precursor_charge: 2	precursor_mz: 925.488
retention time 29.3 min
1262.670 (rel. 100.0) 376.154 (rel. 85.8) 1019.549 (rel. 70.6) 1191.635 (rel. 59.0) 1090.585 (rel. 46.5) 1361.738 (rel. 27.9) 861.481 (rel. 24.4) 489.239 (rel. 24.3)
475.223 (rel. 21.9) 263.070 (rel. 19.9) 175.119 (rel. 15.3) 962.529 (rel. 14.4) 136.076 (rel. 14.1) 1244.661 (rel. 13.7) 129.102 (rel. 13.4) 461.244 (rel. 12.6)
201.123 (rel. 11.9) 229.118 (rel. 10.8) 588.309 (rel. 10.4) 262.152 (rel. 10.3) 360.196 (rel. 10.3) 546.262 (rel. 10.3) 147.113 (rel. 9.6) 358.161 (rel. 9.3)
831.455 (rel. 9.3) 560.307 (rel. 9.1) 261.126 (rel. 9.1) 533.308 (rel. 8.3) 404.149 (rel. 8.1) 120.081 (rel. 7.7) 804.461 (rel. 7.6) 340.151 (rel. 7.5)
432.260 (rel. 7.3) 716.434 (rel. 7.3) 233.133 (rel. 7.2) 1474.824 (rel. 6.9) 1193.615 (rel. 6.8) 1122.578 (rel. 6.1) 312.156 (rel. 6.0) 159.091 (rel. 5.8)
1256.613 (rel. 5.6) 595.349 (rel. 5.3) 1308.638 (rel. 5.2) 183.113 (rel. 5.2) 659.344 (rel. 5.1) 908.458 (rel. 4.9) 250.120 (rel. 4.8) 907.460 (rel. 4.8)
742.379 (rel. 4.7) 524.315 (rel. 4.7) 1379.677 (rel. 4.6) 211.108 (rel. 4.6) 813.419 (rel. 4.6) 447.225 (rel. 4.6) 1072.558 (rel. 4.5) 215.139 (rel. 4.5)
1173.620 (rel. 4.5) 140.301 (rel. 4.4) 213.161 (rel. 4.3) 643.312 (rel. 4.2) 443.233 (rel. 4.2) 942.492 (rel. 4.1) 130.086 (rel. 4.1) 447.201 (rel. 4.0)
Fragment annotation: {"y1 +R": 175.12, "y2 +S": 262.15, "y4 +GI": 432.26, "y5 +T": 533.31, "y8 +GTI": 804.46, "y9 +G": 861.48, "y10 +T": 962.53, "y11 +G": 1019.55, "y12 +A": 1090.59, "y13 +T": 1191.64, "y14 +A": 1262.67, "y15 +V": 1361.74, "y16 +L": 1474.82, "b2 +ID": 229.12, "b3 +M[Oxidation]": 376.15, "b4 +L": 489.24, "b5 +V": 588.31, "b6 +A": 659.34, "y13-H2O": 1173.62, "y14-H2O": 1244.66, "b2-H2O": 211.11, "b3-CH4SO": 312.16, "b6-CH4SO": 595.35, "b7-H2O": 742.38, "b8-H2O": 813.42, "a2": 201.12, "a4": 461.24, "internal LV": 213.16, "internal TI": 215.14, "internal M[Oxidation]L-CO": 233.13, "internal M[Oxidation]L": 261.13, "internal DM[Oxidation]": 263.07, "internal M[Oxidation]LV": 360.20, "internal DM[Oxidation]LV": 475.22}
Best candidate: IDM[Oxidation]LVATAGTGGTITGISR, probability 99%
Calculated monoisotopic mass: 1848.9615 Da | Explained intensity: 77% | Protein: Cystathionine beta-synthase (CBS, A0A8V0Y6C9) | Residues: 276-294 | Taxon: Gallus gallus | Neutral mass: 1848.961 Da

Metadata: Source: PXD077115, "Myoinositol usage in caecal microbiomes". The sample comes from Gallus gallus. Recorded for this sample: material: enrichment culture cell pellet from caecal digesta; treatment: 13C-labelled myo-inositol, 1 mM; dose: 1 mM; time: 8 hour incubation; medium: anaerobic minimal medium, 39 °C. Digestion protease: trypsin. The instrument was Q Exactive HF, and the fragmentation method was HCD.